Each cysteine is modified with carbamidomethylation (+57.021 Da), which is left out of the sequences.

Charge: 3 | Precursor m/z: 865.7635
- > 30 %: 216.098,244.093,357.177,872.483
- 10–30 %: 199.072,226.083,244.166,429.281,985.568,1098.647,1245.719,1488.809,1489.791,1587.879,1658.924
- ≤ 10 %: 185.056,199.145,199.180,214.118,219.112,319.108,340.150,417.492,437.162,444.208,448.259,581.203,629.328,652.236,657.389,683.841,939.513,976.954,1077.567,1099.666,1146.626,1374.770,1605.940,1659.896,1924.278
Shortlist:
#1 NELDSCAFAVNEFLLSQLDGKPK | 99%
Modifications: only the fixed ones; Elemental formula: C114H179N29O38S; Calculated mass: 2594.2687 Da; Error: +0.0 ppm; Cleavages seen: 13 of 22; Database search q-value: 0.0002; Protein match: Geranylgeranyl pyrophosphate synthase (gds, A0A060HP95); Protein positions: 8-30; Organism: Nitrososphaera viennensis; Neutral mass: 2594.269 Da
Peak labels:
214.118: int(VN)
216.098: a2
219.112: int(AF)
226.083: b2-H2O
244.093: b2
244.166: y2
319.108: int(SCA)
340.150: b3-NH3
357.177: b3
429.281: y4
444.208: int(SQLD)
657.389: y6
872.483: y8
985.568: y9
1098.647: y10
1245.719: y11
1374.770: y12
1488.809: y13
1587.879: y14
1658.924: y15

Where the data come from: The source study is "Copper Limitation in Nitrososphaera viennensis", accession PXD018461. The specimen is from Nitrososphaera viennensis EN76. Recorded for this sample: strain: EN76; material: cells; treatment: copper limitation (TETA chelator); time: 13 days; extract: TRIzol protein extract. Cleavage enzyme: trypsin. Spectra from Q Exactive Plus. Fragments with a clear isotope pattern were recalculated as singly charged ions.